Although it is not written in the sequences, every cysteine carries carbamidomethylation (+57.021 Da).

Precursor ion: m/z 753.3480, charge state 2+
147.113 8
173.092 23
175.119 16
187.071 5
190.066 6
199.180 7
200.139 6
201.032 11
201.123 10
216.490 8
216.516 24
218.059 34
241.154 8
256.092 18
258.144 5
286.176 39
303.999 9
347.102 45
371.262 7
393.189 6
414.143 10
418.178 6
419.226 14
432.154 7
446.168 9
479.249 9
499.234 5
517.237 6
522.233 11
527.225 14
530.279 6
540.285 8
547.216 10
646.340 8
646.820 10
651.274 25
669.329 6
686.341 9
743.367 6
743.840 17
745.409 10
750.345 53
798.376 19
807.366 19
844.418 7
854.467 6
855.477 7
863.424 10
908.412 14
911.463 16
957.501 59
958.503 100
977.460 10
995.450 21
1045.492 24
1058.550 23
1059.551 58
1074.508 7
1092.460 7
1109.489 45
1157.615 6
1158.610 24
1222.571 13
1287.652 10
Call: ESTNYIEEHIDR
Reliability: good
Modifications: none; Formula: C63H96N18O25; Monoisotopic mass: 1504.6794 Da; Matched intensity: 7%; Organism: Bos taurus; Precursor neutral mass: 1504.681 Da; Order not fixed by the main ion series: E1-N4, H9-D11
Interpreted peaks: 175.12 y1, 540.29 y4, 669.33 y5, 798.38 y6, 911.46 y7, 1074.51 y8
Probably mixed in: GCEVTPDVNISGQK, charge 2, m/z 752.36; its peaks: 147.11 y1, 218.06 b2, 347.10 b3, 419.23 y4, 446.17 b4, 547.22 b5, 957.50 y9, 1058.55 y10, 1157.62 y11

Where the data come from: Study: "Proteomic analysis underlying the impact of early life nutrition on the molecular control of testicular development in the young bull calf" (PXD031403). Source organism: Bos taurus. Sample conditions: material: testes parenchyma. The peptides result from digestion with trypsin. Peptides were fragmented with HCD and the spectra were recorded on Q Exactive.